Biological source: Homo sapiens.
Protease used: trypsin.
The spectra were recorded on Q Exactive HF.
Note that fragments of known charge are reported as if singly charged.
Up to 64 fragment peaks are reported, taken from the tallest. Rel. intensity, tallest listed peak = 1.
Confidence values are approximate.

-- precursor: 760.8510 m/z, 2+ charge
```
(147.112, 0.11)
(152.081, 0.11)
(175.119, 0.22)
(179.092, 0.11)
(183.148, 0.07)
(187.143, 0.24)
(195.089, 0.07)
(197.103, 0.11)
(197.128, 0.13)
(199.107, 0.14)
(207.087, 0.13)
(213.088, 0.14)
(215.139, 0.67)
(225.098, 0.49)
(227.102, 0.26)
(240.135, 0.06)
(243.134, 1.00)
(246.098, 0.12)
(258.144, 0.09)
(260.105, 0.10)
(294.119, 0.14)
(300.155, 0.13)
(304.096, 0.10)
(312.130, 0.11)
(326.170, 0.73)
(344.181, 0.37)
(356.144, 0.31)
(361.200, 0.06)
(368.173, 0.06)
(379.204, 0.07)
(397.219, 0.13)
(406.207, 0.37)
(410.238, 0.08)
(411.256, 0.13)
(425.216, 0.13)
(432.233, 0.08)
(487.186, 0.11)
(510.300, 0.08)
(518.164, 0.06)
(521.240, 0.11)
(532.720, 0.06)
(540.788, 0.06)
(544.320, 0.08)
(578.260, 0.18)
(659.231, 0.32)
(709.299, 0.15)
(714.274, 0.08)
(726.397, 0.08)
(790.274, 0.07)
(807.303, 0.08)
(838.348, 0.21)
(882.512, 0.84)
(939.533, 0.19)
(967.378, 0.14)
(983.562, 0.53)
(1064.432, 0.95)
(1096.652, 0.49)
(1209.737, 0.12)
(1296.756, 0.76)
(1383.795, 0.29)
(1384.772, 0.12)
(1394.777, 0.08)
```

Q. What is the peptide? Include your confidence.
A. LETLPEEMGDMQK 0.99

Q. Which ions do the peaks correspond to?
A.
147.11,y1
406.21,y3
521.24,y4
578.26,y5
709.30,y6
838.35,y7
967.38,y8
1064.43,y9
532.72,y9²⁺
243.13,b2
344.18,b3
258.14,y2-NH3
326.17,b3-H2O
215.14,a2
304.10,MGD internal
356.14,PEE internal
487.19,PEEM internal
659.23,PEEMGD internal